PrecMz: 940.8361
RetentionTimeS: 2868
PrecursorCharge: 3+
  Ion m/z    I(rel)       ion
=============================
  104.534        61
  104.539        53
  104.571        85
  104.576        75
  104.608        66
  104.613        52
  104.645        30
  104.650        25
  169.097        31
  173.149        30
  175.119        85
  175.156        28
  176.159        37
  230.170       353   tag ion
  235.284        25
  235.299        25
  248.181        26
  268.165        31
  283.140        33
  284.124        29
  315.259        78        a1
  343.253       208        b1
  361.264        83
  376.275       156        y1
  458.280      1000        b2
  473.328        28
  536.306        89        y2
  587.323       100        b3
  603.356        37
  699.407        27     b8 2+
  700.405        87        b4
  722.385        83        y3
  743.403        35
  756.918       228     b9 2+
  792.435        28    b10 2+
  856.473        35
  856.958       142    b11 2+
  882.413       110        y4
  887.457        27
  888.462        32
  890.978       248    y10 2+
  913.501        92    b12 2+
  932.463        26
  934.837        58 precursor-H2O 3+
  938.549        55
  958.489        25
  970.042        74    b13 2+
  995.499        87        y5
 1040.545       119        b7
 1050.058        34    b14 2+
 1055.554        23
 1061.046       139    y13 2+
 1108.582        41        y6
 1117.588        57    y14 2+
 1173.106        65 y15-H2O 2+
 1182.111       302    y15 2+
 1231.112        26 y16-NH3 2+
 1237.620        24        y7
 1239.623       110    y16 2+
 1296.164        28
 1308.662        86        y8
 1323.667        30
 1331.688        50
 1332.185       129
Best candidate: (+229.16)-LN(+0.98)ELPQDK(+229.16)DAEILC(+57.02)WC(+57.02)K(+229.16) (99%)
Molecular formula: C116[13C]12H205N26[15N]3O37S2
Calculated mass: 2819.4806 Da
Error: +2.1 ppm
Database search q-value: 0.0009
Neutral mass: 2819.486 Da

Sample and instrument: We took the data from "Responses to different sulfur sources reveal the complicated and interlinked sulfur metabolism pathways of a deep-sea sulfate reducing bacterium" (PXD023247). The biological source of the sample is Oceanidesulfovibrio marinus. Recorded for this sample: run type: fraction series; strain: CS1; material: cells. The sample was digested using trypsin. The peptide ions were fragmented by HCD; the mass spectrometer was Q Exactive Plus.